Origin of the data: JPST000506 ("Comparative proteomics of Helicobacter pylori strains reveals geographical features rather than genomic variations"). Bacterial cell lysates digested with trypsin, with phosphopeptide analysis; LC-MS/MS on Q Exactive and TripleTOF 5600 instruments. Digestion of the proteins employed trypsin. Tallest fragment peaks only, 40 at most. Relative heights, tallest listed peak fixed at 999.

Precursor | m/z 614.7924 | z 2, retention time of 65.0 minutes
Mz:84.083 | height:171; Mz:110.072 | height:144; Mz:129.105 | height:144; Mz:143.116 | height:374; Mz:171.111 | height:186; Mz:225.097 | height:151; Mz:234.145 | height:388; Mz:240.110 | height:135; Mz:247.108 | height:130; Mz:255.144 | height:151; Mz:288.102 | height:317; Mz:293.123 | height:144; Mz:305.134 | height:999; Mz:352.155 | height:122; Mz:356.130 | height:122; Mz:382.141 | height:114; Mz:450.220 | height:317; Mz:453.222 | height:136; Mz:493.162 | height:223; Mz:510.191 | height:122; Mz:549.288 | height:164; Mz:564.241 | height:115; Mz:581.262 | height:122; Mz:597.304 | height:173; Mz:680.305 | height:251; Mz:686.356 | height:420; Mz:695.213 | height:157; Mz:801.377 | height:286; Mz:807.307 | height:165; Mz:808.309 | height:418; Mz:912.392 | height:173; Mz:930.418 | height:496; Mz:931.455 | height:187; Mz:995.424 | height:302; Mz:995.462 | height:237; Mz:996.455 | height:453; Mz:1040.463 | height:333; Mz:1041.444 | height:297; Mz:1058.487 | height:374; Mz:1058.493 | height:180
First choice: AVQEDHVTDSK (prob. 99%)
Monoisotopic mass: 1227.5731 Da; Precursor mass error: -2.4 ppm; Bonds covered: 7 of 10; Precursor neutral mass: 1227.570 Da; Stretches of unproven order: A1-V2, T8-D9, S10-K11
Marked peaks:
- 110.07: immonium H
- 143.12: a2
- 171.11: b2
- 234.15: y2
- 450.22: y4
- 549.29: y5
- 680.31: b6
- 686.36: y6
- 801.38: y7
- 912.39: y8-H2O
- 930.42: y8
- 995.46: b9
- 1040.46: y9-H2O
- 1041.44: y9-NH3
- 1058.49: y9